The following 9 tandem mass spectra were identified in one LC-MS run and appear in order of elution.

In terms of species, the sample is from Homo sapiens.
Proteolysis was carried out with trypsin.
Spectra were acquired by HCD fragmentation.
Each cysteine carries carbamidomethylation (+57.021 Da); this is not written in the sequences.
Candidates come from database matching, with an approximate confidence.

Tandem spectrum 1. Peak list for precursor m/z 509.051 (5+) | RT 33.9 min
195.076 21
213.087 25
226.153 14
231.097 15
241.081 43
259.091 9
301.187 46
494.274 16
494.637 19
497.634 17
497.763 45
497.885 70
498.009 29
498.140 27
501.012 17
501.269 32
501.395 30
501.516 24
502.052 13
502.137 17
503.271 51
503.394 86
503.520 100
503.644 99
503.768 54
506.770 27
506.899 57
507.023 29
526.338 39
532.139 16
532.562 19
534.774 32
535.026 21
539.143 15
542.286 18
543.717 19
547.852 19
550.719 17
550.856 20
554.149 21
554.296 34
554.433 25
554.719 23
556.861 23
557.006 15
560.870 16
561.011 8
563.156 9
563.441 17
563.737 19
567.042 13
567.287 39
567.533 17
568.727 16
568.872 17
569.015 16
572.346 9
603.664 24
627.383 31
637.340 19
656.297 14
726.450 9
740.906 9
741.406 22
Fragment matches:
a_2 231.097
b_2-18 241.081
b_2 259.091
y_3 301.187
y_14^3 494.274
y_5 526.338
y_17^3 603.664
y_6 627.383
y_18^3 637.340
y_7 726.450
y_14^2 740.906
Peptide call: EEEEDTAEKPGKEEDVVTPKPGK
Reliability: 90%
Mods: none

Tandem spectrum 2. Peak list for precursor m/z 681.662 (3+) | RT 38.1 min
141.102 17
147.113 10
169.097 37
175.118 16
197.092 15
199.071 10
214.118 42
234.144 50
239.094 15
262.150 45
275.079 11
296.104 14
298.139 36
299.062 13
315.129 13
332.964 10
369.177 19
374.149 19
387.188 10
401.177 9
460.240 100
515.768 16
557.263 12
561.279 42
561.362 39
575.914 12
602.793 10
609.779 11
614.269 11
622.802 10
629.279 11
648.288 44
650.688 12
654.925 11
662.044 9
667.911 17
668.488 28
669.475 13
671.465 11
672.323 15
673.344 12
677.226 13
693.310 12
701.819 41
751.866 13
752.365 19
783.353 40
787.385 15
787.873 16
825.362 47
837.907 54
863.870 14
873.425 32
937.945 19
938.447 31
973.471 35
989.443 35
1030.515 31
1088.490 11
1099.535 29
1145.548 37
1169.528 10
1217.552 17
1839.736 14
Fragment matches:
a_2 141.102
b_2 169.097
y_1 175.118
internal GGV 214.118
b_3 298.139
internal EQG 315.129
b_4 369.177
y_10^2 515.768
y_16^2 751.866
y_16^2 iso1 752.365
y_17^2 787.385
y_18^2 837.907
y_19^2 873.425
y_20^2 937.945
y_20^2 iso1 938.447
y_21^2 973.471
y_10 1030.515
y_11 1145.548
Peptide call: PAEATAGSGGVN[+0.9840]GGEEQGLGKR
Reliability: 90%
Mods: deamidation on N12

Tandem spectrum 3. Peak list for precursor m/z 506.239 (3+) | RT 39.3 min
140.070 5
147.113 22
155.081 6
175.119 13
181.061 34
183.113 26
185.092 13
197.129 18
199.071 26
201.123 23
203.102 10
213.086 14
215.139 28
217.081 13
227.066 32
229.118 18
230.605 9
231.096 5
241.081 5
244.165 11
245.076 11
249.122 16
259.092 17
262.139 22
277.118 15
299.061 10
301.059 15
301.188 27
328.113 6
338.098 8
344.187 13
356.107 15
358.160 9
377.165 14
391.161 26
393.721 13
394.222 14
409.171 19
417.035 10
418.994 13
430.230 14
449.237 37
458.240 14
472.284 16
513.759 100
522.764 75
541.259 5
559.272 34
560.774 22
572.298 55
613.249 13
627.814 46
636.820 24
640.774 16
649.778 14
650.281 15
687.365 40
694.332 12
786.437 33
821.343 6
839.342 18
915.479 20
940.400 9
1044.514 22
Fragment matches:
y_1 147.113
internal GP 155.081
internal EV-28 201.123
a_2 217.081
b_2-18 227.066
internal EV 229.118
internal EE-28 231.096
internal EE-18 241.081
y_2 244.165
b_2 245.076
internal EE 259.092
y_3 301.188
y_6^2 344.187
b_3-18 356.107
internal EVE 358.160
y_7^2 393.721
y_4 430.230
y_8-18^2 449.237
y_8^2 458.240
y_9-18^2 513.759
y_9^2 522.764
y_5-18 541.259
y_5 559.272
y_10^2 572.298
y_11-18^2 627.814
y_11^2 636.820
y_6 687.365
y_12^2 694.332
y_7 786.437
y_8 915.479
y_9 1044.514
Peptide call: EN[+0.9840]EVEEVKEEGPK
Reliability: 99%
Mods: deamidation on N2

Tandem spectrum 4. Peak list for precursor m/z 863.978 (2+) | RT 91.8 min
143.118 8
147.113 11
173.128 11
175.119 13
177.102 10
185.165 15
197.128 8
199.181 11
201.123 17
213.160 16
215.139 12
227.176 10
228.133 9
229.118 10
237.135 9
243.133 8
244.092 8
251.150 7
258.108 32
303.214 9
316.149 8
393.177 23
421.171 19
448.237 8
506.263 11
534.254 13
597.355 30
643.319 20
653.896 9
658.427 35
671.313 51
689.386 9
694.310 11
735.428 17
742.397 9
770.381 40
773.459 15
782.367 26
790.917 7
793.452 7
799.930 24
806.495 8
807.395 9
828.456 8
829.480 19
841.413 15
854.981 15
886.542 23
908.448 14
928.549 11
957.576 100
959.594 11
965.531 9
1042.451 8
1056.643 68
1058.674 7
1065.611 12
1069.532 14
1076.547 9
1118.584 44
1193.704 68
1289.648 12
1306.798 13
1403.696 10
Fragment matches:
y_1 147.113
internal LL-28 199.181
internal LD-28 201.123
internal LE-28 215.139
internal LL 227.176
internal LD 229.118
internal HV 237.135
internal LE 243.133
internal LH 251.150
b_3 258.108
y_2 303.214
a_4 393.177
b_4 421.171
a_5 506.263
b_5 534.254
y_10^2 597.355
a_6 643.319
y_11^2 653.896
y_5 658.427
b_6 671.313
y_12^2 735.428
b_7 770.381
y_6 773.459
b_14^2 790.917
y_14^2 828.456
b_8 841.413
prec-18^2 854.981
y_7 886.542
y_8 957.576
y_9 1056.643
b_10 1069.532
y_10 1193.704
y_11 1306.798
Peptide call: AADYLHVALDLLERK
Reliability: 99%
Mods: none

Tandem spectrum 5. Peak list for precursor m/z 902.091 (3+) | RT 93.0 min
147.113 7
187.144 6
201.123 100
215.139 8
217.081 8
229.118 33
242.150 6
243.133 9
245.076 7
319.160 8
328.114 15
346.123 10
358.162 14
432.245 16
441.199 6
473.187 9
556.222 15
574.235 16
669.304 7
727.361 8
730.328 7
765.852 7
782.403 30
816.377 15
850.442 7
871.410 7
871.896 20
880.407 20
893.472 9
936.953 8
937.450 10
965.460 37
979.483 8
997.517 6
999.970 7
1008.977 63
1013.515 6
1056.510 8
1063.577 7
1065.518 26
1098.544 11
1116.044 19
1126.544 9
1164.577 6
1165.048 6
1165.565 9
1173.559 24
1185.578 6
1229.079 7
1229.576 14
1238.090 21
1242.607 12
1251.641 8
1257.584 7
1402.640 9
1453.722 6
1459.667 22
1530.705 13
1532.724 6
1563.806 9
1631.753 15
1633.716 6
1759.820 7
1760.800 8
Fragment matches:
y_1 147.113
internal TL-28 187.144
a_2 201.123
internal TL 215.139
internal DT 217.081
b_2 229.118
internal IQ 242.150
internal IE 243.133
internal ED 245.076
y_3 319.160
internal EDT-18 328.114
internal EDT 346.123
b_3 358.162
y_4 432.245
b_4 473.187
b_5-18 556.222
b_5 574.235
b_6-18 669.304
y_13^2 730.328
y_14^2 765.852
y_15^2 816.377
y_7 850.442
y_16-18^2 871.410
y_16-17^2 871.896
y_16^2 880.407
y_17^2 936.953
y_17^2 iso1 937.450
y_18^2 965.460
y_8-18 979.483
y_8 997.517
y_19-18^2 999.970
y_19^2 1008.977
y_20-18^2 1056.510
y_20^2 1065.518
y_9 1098.544
y_21^2 1116.044
y_22-17^2 1165.048
b_11 1173.559
y_10 1185.578
y_23-18^2 1229.079
y_23-17^2 1229.576
y_23^2 1238.090
y_11 1242.607
y_12 1402.640
y_13 1459.667
y_14 1530.705
y_15 1631.753
y_16 1759.820
Peptide call: DIEDTLSGIQTAGCGSTFFRDLGDK as its M+1 isotope
Reliability: 90%
Mods: only the fixed ones

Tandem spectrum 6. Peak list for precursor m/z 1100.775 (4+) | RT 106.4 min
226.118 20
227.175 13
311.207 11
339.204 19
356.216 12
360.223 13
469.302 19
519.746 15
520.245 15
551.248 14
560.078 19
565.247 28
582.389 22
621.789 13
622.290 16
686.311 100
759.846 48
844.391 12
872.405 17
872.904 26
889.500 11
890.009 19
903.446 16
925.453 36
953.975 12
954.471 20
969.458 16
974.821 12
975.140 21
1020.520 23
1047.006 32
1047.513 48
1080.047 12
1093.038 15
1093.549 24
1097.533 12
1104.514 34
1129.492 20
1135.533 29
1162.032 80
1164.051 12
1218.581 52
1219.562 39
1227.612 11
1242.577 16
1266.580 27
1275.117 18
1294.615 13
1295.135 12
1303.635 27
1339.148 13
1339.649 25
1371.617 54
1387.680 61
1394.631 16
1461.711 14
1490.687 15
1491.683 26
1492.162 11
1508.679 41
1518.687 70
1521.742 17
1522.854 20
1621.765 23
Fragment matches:
internal PAG 226.118
internal PAGL 339.204
y_16^2 903.446
y_26^3 925.453
y_17^2 953.975
y_17^2 iso1 954.471
y_19^2 1047.006
y_19^2 iso1 1047.513
y_20^2 1104.514
y_21^2 1162.032
y_22^2 1218.581
y_23^2 1275.117
y_24-18^2 1294.615
y_24^2 1303.635
y_25^2 1339.148
y_25^2 iso1 1339.649
y_26^2 1387.680
b_28-18^2 1508.679
Peptide call: [+43.0058]-QFRPPMGGYCIEFPAGLIDDGETPEAAALRELEEETGYK
Reliability: 90%
Mods: carbamylation on the N-terminus

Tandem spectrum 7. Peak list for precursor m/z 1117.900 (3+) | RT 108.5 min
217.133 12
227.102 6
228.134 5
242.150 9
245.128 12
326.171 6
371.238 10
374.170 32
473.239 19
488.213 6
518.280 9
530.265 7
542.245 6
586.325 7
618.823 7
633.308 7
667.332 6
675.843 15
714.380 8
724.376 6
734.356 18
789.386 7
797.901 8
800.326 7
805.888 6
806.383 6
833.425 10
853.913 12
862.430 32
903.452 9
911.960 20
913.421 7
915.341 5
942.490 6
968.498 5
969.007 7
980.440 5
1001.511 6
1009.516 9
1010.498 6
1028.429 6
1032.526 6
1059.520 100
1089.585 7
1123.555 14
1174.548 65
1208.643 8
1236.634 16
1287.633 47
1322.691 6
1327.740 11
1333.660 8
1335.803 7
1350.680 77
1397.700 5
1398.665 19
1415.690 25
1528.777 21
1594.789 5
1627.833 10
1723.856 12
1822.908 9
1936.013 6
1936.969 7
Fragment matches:
internal PF-28 217.133
internal PE 227.102
internal NL 228.134
internal LQ 242.150
internal PF 245.128
internal IDP 326.171
b_3 371.238
internal PFE 374.170
internal PFEV 473.239
internal NPFE 488.213
y_4 518.280
y_9^2 530.265
internal PEVTD 542.245
internal PFEVL 586.325
b_11^2 618.823
y_5 633.308
b_12-17^2 667.332
b_12^2 675.843
internal PFEVLQ 714.380
b_13^2 724.376
y_6 734.356
b_14-17^2 789.386
b_14^2 797.901
y_7 833.425
b_15-17^2 853.913
b_8 862.430
b_16-17^2 903.452
b_16^2 911.960
b_17^2 968.498
b_17^2 iso1 969.007
b_9 1009.516
b_18^2 1032.526
y_9 1059.520
b_10 1123.555
y_10 1174.548
a_11 1208.643
b_11 1236.634
y_11 1287.633
a_12 1322.691
b_12-17 1333.660
b_12 1350.680
y_12-18 1397.700
y_12-17 1398.665
y_12 1415.690
y_13 1528.777
b_14 1594.789
y_14 1627.833
b_15 1723.856
b_16 1822.908
b_17 1936.013
Peptide call: LTRPGSSYFNLNPFEVLQIDPEVTDEEIK as its M+1 isotope
Reliability: 90%
Mods: none

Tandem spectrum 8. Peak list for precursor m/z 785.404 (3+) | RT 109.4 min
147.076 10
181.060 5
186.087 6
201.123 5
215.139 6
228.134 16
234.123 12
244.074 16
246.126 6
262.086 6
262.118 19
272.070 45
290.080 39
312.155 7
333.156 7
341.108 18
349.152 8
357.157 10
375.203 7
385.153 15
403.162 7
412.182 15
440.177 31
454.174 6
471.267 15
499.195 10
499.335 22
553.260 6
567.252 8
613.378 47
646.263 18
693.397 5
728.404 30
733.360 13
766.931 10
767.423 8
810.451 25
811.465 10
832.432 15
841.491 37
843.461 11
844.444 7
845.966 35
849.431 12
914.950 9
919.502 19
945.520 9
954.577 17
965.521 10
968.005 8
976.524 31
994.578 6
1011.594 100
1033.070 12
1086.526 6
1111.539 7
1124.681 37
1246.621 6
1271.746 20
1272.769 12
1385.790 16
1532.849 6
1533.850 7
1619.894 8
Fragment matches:
internal IN 228.134
internal NF-28 234.123
a_2 262.086
internal NF 262.118
b_2-18 272.070
b_2 290.080
internal NFA 333.156
internal SFN 349.152
internal INF 375.203
b_3-18 385.153
b_3 403.162
b_4-18 499.195
y_4 499.335
y_5 613.378
b_5-18 646.263
y_12^2 693.397
y_6 728.404
y_13^2 766.931
y_14^2 810.451
y_7 841.491
y_15^2 845.966
y_16^2 919.502
y_8 954.577
y_17-17^2 968.005
y_17^2 976.524
y_9-17 994.578
y_9 1011.594
y_18^2 1033.070
y_10 1124.681
y_11 1271.746
y_12 1385.790
y_13 1532.849
y_13 iso1 1533.850
y_14 1619.894
Peptide call: ECINFASFNFLGLLDNPRVK
Reliability: 99%
Mods: only the fixed ones

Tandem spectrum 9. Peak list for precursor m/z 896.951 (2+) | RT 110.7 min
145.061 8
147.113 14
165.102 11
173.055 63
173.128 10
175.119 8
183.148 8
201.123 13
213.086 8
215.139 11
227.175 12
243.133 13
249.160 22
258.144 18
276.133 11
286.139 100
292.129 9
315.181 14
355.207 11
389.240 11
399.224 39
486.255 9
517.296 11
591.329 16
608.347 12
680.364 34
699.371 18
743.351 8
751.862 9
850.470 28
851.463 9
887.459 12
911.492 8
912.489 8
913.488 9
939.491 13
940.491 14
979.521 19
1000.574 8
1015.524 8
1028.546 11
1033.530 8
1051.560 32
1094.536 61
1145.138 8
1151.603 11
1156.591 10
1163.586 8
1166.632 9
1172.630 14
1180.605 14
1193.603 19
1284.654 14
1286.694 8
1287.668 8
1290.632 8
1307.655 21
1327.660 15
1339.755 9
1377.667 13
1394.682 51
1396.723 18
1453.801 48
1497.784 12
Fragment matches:
a_1 145.061
y_1 147.113
b_1 173.055
internal LS-28 173.128
internal LS 201.123
internal LE-28 215.139
internal LL 227.175
internal LE 243.133
a_2 258.144
b_2 286.139
internal YQ 292.129
y_3 389.240
b_3 399.224
b_4 486.255
y_4 517.296
y_5 680.364
b_6 699.371
y_7 850.470
y_9 1094.536
y_10 1193.603
y_11-17 1290.632
y_11 1307.655
y_12-17 1377.667
y_12 1394.682
Peptide call: [+43.0058]-ELLSNVDEGIYQLEK
Reliability: 99%
Mods: carbamylation on the N-terminus